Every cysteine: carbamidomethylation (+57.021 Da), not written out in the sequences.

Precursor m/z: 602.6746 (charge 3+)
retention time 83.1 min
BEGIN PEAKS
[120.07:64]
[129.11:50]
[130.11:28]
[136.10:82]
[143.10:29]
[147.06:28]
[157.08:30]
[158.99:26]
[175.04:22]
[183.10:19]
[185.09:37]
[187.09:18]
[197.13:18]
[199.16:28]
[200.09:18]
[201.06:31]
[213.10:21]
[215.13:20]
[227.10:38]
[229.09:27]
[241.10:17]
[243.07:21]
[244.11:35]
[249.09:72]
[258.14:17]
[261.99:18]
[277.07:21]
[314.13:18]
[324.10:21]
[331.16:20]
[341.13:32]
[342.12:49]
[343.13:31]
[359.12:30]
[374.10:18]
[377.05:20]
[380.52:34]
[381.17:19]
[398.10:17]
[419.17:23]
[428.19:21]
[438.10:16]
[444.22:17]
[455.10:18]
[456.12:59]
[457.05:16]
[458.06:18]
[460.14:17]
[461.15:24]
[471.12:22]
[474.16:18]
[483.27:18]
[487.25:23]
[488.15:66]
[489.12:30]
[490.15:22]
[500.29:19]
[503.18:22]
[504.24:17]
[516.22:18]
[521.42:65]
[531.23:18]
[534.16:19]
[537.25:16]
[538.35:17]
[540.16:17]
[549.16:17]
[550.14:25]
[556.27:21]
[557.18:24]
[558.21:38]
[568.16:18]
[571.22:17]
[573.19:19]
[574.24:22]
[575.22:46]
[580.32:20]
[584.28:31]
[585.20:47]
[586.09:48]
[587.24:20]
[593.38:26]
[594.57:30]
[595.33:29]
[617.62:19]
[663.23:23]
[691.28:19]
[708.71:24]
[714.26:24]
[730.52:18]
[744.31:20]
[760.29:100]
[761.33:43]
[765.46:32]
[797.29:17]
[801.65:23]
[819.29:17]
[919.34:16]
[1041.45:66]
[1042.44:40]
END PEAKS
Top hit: YILDIFPAEADKVLAK (confident)
Calculated mass: 1804.9975 Da
Error: +2.5 ppm
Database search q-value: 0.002
From protein: Uncharacterized protein (A0A913XF87)
Residues: 194-209
Neutral mass: 1805.002 Da
Annotation: imm. Y 136.10 | a2+ 249.09 | y10+ 1041.45 | y10++ 521.42 | imm. F 120.07 | y10+ M+1 1042.44 | y5+ 558.21 | y14++ or b6+ 765.46 | y11++ 594.57 | y1+ 147.06 | y13++ 708.71 | b2+ 277.07 | y7+ 744.31 | y3+ 331.16 | y3-NH3+ 314.13

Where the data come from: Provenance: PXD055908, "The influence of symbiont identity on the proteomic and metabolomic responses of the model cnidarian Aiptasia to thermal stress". The sample material stems from Exaiptasia diaphana. Conditions of this sample: material: host tissue fraction (symbionts removed). Proteolytic enzyme: trypsin. Setup: Orbitrap Fusion Lumos, HCD. Fragments were measured at unit resolution, so match them within 0.5 m/z.